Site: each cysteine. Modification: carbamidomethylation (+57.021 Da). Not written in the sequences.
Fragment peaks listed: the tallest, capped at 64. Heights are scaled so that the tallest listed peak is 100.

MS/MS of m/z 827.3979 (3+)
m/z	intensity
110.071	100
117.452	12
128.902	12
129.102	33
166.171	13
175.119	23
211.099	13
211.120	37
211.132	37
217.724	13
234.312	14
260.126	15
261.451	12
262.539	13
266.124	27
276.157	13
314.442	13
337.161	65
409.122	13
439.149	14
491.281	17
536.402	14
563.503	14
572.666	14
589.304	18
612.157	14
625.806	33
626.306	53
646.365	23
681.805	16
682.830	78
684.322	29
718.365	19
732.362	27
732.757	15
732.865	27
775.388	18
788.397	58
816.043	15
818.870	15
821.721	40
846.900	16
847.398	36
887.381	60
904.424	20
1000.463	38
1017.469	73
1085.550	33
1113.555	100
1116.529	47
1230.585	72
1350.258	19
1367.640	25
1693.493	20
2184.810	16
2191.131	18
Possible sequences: {"RAEEQSADILHNVNDAQSAQQR": "90%"}
Modifications: none | Molecular formula: C99H162N36O39 | Calculated mass: 2479.1800 Da | Intensity explained: 57% | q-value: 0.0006 | Protein: Nesprin-1-like (LOC116308019, A0A6P8J3K3) | Protein positions: 1567-1588 | Measured neutral mass: 2479.172 Da
Peak labels:
ion	m/z
y1	175.119
y5	589.304
y7	788.397
y9	1017.469
y10	1116.529
y11	1230.585
y12	1367.640
y12²⁺	684.322
b8	887.381
b9	1000.463
b10	1113.555
b11²⁺	625.806
b12²⁺	682.830
b13²⁺	732.362
b15²⁺	846.900
b2-NH3	211.120
a10	1085.550
prec-NH3³⁺	821.721
imm(H)	110.071
b13²⁺ M+1	732.865

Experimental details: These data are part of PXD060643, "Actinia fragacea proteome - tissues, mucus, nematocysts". The material is from Actinia fragacea. The sample: material: nematocysts; extract: SDT buffer protein extract, trypsin digest. The digest was prepared with trypsin. These spectra were measured on Q Exactive HF.